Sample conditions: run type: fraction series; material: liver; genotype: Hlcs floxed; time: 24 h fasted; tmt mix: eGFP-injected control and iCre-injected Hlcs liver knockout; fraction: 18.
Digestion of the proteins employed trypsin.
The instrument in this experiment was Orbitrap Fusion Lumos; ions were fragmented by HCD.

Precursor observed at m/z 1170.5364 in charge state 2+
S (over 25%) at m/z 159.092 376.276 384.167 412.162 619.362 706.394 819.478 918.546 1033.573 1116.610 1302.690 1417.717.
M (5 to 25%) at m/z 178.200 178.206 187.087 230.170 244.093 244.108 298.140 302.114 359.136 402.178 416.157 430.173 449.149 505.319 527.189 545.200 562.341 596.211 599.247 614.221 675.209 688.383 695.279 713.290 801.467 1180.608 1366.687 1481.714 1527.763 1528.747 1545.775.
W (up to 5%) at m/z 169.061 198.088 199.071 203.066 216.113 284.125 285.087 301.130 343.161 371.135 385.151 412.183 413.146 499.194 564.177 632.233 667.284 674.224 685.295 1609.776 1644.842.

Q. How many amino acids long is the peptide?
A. 19 residues long.

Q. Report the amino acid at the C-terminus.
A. Lysine (K).

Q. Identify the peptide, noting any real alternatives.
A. EGGWDSVQDWM(+15.99)DVLSGGEK(+229.16) (prob. 0.99)

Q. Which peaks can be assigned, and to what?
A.
- 706.394: y5
- 819.478: y6
- 619.362: y4
- 1116.610: y9-CH4SO
- 1033.573: y8
- 918.546: y7
- 1302.690: y10-CH4SO
- 376.276: y1
- 159.092: Imm-W
- 1417.717: y11-CH4SO
- 412.162: b4-H2O
- 230.170: whole tag
- 562.341: y3
- 1545.775: y12-CH4SO
- 527.189: b5-H2O
- 614.221: b6-H2O
- 244.108: int. GW
- 505.319: y2
- 302.114: int. WD
- 244.093: b3
- 1481.714: y11
- 1180.608: y9
- 1366.687: y10
- 416.157: int. GGWD
- 449.149: int. DWM(+15.99)
- 359.136: int. GWD
- 430.173: b4
- 402.178: a4
- 713.290: b7-H2O
- 688.383: y5-H2O
- 545.200: b5
- 801.467: y6-H2O
- 564.177: int. DWM(+15.99)D
- 632.233: b6
- 1609.776: y12
- 1644.842: y13-CH4SO
- 203.066: int. DS
- 169.061: b2-H2O
- 343.161: int. VQD
- 301.130: int. GGW
- 216.113: int. GW-CO

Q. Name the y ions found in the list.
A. y1, y2, y3, y4, y5, y6, y7, y8, y9, y10, y11 and y12.

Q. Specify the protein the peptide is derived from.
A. ATP-binding cassette sub-family D member 3 (Abcd3, P55096), residues 558 to 576.

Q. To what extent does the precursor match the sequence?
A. Compared with the calculated m/z (1170.5362), the error amounts to +0.2 ppm.